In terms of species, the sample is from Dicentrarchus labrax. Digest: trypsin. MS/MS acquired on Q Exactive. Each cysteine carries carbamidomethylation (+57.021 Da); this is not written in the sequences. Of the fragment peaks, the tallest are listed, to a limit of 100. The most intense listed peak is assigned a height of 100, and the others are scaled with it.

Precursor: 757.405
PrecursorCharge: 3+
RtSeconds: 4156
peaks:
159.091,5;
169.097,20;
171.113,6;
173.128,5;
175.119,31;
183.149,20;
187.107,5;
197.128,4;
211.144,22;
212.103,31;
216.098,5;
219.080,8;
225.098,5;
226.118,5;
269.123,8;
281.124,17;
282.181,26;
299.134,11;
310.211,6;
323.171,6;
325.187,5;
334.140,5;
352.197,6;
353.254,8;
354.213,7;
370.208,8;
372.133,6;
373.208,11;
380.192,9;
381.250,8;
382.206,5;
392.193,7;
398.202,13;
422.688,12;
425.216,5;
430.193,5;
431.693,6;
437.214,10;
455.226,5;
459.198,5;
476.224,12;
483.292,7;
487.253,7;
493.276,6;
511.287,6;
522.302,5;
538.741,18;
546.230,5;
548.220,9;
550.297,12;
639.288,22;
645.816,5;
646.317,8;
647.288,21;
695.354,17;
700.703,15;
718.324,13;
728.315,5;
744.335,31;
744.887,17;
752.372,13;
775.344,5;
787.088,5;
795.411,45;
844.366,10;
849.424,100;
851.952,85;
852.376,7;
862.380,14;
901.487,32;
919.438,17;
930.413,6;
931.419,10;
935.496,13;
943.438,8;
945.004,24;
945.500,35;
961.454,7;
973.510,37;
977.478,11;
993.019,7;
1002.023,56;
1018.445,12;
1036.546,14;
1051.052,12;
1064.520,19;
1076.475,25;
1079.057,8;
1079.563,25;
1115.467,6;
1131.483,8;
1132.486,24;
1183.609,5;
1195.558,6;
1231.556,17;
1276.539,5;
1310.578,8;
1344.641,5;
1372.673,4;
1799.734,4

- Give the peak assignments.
  175.119 (y1+ +R) | 919.438 (y8+) | 645.816 (y11++ +NTR) | 695.354 (y12++ +V) | 744.887 (y13++ +V) | 795.411 (y14++ +T) | 851.952 (y15++ +L) | 901.487 (y16++ +V) | 945.004 (y17++ +S) | 973.510 (y18++ +G) | 1002.023 (y19++ +G) | 700.703 (y20+++ +P) | 1079.057 (y21++ +G) | 171.113 (b2+ +LG) | 325.187 (b4+ +PG) | 382.206 (b5+ +G) | 1372.673 (y12-NH3+) | 993.019 (y19-H2O++) | 550.297 (b7-H2O+) | 354.213 (a5+) | 212.103 (int. GPG) | 269.123 (int. PGN) | 299.134 (int. PGGS) | 398.202 (int. PGGSV) | 511.287 (int. PGGSVL) | 646.317 (y11++ iso1) | 945.500 (y17++ iso1)

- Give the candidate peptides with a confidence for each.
  LGPGGSVLTVVNTRPGNQGQYR - 99%
Likely co-fragmented peptide: APLVNSWPCNPEK/2 at m/z 756.37, with 169.097 (b2+) | 282.181 (b3+) | 373.208 (y3+) | 381.250 (b4+) | 487.253 (y4+) | 744.335 (y6+) | 930.413 (y7+) | 1131.483 (y9+)